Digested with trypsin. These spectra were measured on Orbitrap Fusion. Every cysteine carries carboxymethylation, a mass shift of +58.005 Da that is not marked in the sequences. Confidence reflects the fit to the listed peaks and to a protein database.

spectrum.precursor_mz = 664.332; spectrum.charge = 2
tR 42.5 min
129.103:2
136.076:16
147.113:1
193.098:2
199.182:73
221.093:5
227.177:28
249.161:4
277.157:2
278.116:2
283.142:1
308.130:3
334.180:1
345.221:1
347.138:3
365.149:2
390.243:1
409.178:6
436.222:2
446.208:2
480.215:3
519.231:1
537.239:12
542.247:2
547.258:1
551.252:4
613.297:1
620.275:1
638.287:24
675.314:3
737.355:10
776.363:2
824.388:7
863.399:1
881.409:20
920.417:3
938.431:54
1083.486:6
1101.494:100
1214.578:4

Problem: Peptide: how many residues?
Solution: Length: 13 residues.

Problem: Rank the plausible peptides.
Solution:
* IIYGGSVTGATCK | almost certain, 99%

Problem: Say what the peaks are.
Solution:
y1-H2O 129.103
immonium Y 136.076
y1 147.113
internal YG-CO 193.098
a2 199.182
internal YG 221.093
b2 227.177
internal IY-CO 249.161
internal IY 277.157
internal YGG 278.116
y2 308.130
internal IYG 334.180
internal YGGS 365.149
b3 390.243
y3 409.178
y4 480.215
y5-H2O 519.231
y5 537.239
y11-H2O^2 542.247
y11^2 551.252
y6-H2O 620.275
y6 638.287
y7 737.355
y8 824.388
y9-H2O 863.399
y9 881.409
y10-H2O 920.417
y10 938.431
y11-H2O 1083.486
y11 1101.494
y12 1214.578